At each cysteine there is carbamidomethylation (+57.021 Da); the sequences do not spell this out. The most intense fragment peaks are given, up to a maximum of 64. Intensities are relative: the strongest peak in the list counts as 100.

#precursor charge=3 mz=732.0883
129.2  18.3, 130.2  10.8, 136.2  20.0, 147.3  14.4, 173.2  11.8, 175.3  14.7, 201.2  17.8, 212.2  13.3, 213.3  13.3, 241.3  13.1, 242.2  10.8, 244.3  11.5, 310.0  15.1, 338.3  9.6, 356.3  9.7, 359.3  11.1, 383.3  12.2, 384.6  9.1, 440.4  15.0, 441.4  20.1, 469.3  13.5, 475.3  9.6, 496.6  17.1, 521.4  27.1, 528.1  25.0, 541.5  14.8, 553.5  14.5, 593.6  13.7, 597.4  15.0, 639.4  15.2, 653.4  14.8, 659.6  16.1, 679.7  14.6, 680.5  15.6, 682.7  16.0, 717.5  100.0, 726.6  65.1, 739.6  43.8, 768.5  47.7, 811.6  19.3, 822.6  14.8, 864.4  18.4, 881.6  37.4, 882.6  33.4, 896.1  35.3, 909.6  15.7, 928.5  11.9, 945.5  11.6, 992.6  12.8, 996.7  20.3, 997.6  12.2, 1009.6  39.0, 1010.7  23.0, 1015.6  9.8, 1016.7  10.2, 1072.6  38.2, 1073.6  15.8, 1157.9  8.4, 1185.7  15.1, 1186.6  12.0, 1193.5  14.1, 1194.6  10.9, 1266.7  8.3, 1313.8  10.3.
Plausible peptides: {"(+26.02)-AGRPIPVPNSGIQISQLGHVK": "40%"}
Precursor neutral mass: 2193.243 Da
Peak annotations:
| m/z | ion |
|---|---|
| 717.5 | b7 |
| 768.5 | y7 |
| 739.6 | y14^2 |
| 1009.6 | y9 |
| 1072.6 | b11 |
| 881.6 | y8 |
| 521.4 | b5 |
| 528.1 | b11-H2O^2 |
| 1010.7 | y9 isotope |
| 441.4 | y8^2 |
| 1073.6 | b11 isotope |
| 310.0 | b6^2 |
| 1185.7 | b12 |
| 440.4 | y4 |
| 553.5 | y5 or y10-NH3^2 |
| 147.3 | y1 |
| 593.6 | b12^2 |
| 992.6 | y9-NH3 |
| 383.3 | y3 |
| 1186.6 | b12 isotope |
| 928.5 | b9 |
| 359.3 | b7^2 |
| 1313.8 | b13 |
| 1015.6 | b10 |
| 1266.7 | y12 |

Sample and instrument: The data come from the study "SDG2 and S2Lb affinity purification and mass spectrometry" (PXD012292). Sample origin: Arabidopsis thaliana. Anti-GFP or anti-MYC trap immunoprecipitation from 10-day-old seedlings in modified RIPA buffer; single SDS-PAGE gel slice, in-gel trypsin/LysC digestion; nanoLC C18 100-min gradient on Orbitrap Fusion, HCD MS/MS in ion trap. The sample: material: seedlings; time: 10 days old. Digestion enzyme: trypsin. Spectra from Orbitrap Fusion. The fragment scans are low resolution (about ±0.5 m/z).